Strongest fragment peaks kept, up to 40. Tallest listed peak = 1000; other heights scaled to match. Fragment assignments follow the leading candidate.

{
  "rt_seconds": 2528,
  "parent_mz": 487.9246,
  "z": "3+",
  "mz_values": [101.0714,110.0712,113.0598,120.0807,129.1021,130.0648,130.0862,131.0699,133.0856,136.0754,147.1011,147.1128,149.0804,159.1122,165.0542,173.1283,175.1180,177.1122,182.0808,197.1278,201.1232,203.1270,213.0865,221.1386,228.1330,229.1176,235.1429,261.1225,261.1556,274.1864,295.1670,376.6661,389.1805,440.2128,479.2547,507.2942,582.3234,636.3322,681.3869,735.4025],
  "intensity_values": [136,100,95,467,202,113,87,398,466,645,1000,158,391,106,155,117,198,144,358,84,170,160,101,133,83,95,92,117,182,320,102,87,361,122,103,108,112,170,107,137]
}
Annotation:
  147.1128 y1 +K
  261.1556 y2 +N
  507.2942 y4 +FV
  636.3322 y5 +E
  735.4025 y6 +V
  213.0865 b2 +PD
  440.2128 b4 +VQ
  129.1021 y1-18
  130.0862 y1-17
  101.0714 immonium Q
  120.0807 immonium F
Putative peptide: PDVQSTVVEFVNK
Confidence: 99%
Next best: -
Calculated monoisotopic mass: 1460.7511 Da | Error: +0.6 ppm | Precursor neutral mass: 1460.752 Da | Residues whose order the peaks leave open: P1-D2, V3-Q4, S5-V7, F10-V11

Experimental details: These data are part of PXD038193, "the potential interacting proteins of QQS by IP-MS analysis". The origin of the sample is Arabidopsis thaliana. Recorded for this sample: material: anthers; time: flower stage 12-15; genotype: QQS overexpression (35S:QQS-GFP); extract: anti-GFP immunoprecipitation. The protease here was trypsin. Acquisition details: instrument LTQ, fragmentation HCD.